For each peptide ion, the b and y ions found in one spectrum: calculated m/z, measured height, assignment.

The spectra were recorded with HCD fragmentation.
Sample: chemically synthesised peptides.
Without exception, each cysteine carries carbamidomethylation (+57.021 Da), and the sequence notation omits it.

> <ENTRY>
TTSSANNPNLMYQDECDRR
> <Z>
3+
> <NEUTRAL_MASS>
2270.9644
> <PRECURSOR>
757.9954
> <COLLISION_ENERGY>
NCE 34
|m/z|Intensität|Zuordnung|
|-----|-----|-----|
|166.114|10|y2++|
|175.119|21|y1+|
|203.103|29|b2+|
|290.135|1|b3+|
|303.642|1|y4++|
|331.220|40|y2+|
|368.164|7|y5++|
|448.204|1|b5+|
|489.707|2|y7++|
|571.238|7|y8++|
|606.278|2|y4+|
|636.758|11|y9++|
|676.290|1|b7+|
|693.300|9|y10++|
|735.320|15|y5+|
|750.322|8|y11++|
|798.848|100|y12++|
|850.347|2|y6+|
|855.870|28|y13++|
|912.891|41|y14++|
|948.410|27|y15++|
|978.406|2|y7+|
|991.926|35|y16++|
|1035.442|90|y17++|
|1085.966|3|y18++|
|1141.469|2|y8+|
|1272.510|1|y9+|
|1537.659|2|b14+|

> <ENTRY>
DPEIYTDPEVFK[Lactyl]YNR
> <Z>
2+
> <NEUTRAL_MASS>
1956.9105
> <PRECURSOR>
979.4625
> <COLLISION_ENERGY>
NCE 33
|m/z|Intensität|Zuordnung|
|-----|-----|-----|
|175.119|7|y1+|
|213.087|20|b2+|
|289.162|2|y2+|
|342.130|91|b3+|
|452.225|4|y3+|
|455.214|17|b4+|
|562.790|1|y8++|
|618.277|6|b5+|
|652.341|5|y4+|
|719.325|2|b6+|
|799.410|7|y5+|
|834.352|1|b7+|
|898.478|6|y6+|
|1027.521|2|y7+|
|1124.573|100|y8+|
|1239.600|15|y9+|
|1340.648|19|y10+|
|1503.711|30|y11+|
|1616.796|4|y12+|
|1745.838|1|y13+|

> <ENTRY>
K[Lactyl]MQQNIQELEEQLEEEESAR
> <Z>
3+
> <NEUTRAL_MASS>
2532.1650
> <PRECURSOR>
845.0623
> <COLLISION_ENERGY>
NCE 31
|m/z|Intensität|Zuordnung|
|-----|-----|-----|
|175.119|22|y1+|
|246.156|19|y2+|
|294.644|1|b4++|
|332.164|13|b2+|
|333.188|39|y3+|
|351.666|8|b5++|
|408.208|23|b6++|
|460.222|16|b3+|
|462.231|33|y4+|
|472.237|11|b7++|
|481.725|3|y8++|
|536.758|43|b8++|
|545.754|1|y9++|
|588.281|21|b4+|
|591.273|39|y5+|
|593.300|10|b9++|
|610.276|1|y10++|
|657.822|1|b10++|
|702.324|49|b5+|
|720.316|57|y6+|
|731.339|1|y12++|
|815.408|58|b6+|
|842.914|3|b13++|
|849.358|100|y7+|
|907.435|1|b14++|
|943.467|16|b7+|
|962.443|59|y8+|
|1036.478|2|b16++|
|1037.482|1|y17++|
|1072.509|30|b8+|
|1090.501|24|y9+|
|1144.515|1|b18++|
|1185.593|5|b9+|
|1219.544|28|y10+|
|1314.636|4|b10+|
|1348.586|24|y11+|
|1443.678|1|b11+|
|1461.670|8|y12+|
|1571.737|1|b12+|
|1590.713|5|y13+|
|1718.771|1|y14+|
|1831.856|1|y15+|

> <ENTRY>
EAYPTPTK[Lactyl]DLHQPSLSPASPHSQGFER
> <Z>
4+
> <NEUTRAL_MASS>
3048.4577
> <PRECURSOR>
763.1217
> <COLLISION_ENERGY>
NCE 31
|m/z|Intensität|Zuordnung|
|-----|-----|-----|
|175.119|22|y1+|
|201.087|100|b2+|
|226.119|5|y3++|
|362.175|15|y6++|
|364.150|19|b3+|
|404.863|1|y11+++|
|430.704|15|y7++|
|451.230|3|y3+|
|461.203|1|b4+|
|479.230|55|y8++|
|508.251|10|y4+|
|522.747|15|y9++|
|532.930|10|y15+++|
|538.251|3|b9++|
|562.251|1|b5+|
|575.617|1|y16+++|
|584.293|1|b15+++|
|606.791|47|y11++|
|613.304|6|b16+++|
|621.303|5|y17+++|
|636.310|13|y5+|
|650.307|43|y12++|
|658.998|8|y18+++|
|663.322|1|b11++|
|697.340|1|y19+++|
|706.849|8|y13++|
|723.342|41|y6+|
|727.352|2|b12++|
|750.365|18|y14++|
|776.382|5|b21+++|
|797.728|7|y21+++|
|798.892|82|y15++|
|805.392|2|b22+++|
|819.394|3|b14++|
|830.079|96|y22+++|
|860.401|12|y7+|
|862.921|2|y16++|
|863.761|22|y23+++|
|867.086|6|b24+++|
|896.112|30|y24+++|
|931.451|6|y17++|
|950.467|10|y25+++|
|957.454|50|y8+|
|967.978|1|b17++|
|987.993|8|y18++|
|1003.497|3|b18++|
|1044.486|10|y9+|
|1045.506|13|y19++|
|1047.013|1|b19++|
|1095.539|4|b20++|
|1115.523|4|y10+|
|1188.578|2|b10+|
|1196.088|1|y21++|
|1212.576|44|y11+|
|1244.614|15|y22++|
|1295.138|2|y23++|
|1299.608|16|y12+|
|1300.125|1|b24++|
|1412.692|4|y13+|
|1499.724|1|y14+|
|1596.776|8|y15+|
|1724.835|2|y16+|